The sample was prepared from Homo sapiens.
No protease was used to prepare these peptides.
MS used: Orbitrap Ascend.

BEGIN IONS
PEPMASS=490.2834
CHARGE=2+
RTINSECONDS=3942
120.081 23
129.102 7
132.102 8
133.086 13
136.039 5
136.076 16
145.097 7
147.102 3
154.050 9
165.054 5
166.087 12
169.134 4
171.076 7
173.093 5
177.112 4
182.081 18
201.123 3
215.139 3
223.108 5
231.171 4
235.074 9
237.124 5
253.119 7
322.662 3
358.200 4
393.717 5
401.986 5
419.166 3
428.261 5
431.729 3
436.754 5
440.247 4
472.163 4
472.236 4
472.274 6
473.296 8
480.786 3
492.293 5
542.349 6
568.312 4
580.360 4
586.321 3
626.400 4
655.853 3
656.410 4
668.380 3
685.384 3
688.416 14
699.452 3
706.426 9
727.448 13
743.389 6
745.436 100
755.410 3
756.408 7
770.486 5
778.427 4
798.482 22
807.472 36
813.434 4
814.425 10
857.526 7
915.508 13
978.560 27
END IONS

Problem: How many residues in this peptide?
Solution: Number of residues: 9.

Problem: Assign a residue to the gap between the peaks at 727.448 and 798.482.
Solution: Subtraction gives 71.034, which matches the residue mass of alanine (A) (71.037).

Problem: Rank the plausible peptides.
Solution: ATTLRLAAY (confidence 0.99)

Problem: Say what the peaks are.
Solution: {"136.076": "imm. Y", "145.097": "a2", "173.093": "b2", "182.081": "y1", "253.119": "y2", "656.410": "b6", "699.452": "a7", "706.426": "y6", "727.448": "b7", "770.486": "a8", "798.482": "b8", "807.472": "y7"}

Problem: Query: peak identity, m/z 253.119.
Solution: m/z 253.119 is y2: the last 2 residues (AY), charge 1+.